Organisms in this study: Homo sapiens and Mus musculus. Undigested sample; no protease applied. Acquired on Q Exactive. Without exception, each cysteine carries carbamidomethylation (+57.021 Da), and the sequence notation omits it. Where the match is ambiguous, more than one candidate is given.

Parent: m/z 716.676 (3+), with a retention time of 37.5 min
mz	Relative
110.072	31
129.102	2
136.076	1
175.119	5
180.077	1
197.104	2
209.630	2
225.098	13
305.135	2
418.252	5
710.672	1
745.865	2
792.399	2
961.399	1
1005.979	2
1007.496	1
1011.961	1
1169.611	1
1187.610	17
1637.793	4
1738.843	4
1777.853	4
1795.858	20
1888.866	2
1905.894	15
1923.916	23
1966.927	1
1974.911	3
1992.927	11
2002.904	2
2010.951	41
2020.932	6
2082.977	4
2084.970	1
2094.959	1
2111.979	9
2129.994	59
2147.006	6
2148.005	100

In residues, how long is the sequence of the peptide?
Peptide length = 18 residues.

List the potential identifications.
1. HSQGTFTSDYSKYLDSRR (confidence 0.99)

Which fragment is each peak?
{"imm. H": 110.072, "imm. Y": 136.076, "y1": 175.119, "a2": 197.104, "y3^2+": 209.630, "b2": 225.098, "y3": 418.252, "precursor-H2O^3+": 710.672, "y12^2+": 745.865, "y6-NH3": 792.399, "b9": 961.399, "y17^2+": 1005.979, "y9-H2O": 1169.611, "y9": 1187.610, "y13": 1637.793, "y14": 1738.843, "y15-H2O": 1777.853, "y15": 1795.858, "y16-H2O": 1905.894, "y16": 1923.916, "y17-H2O": 1992.927, "y17": 2010.951, "precursor": 2148.005}

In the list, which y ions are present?
y1, y3, y9, y12, y13, y14, y15, y16 and y17.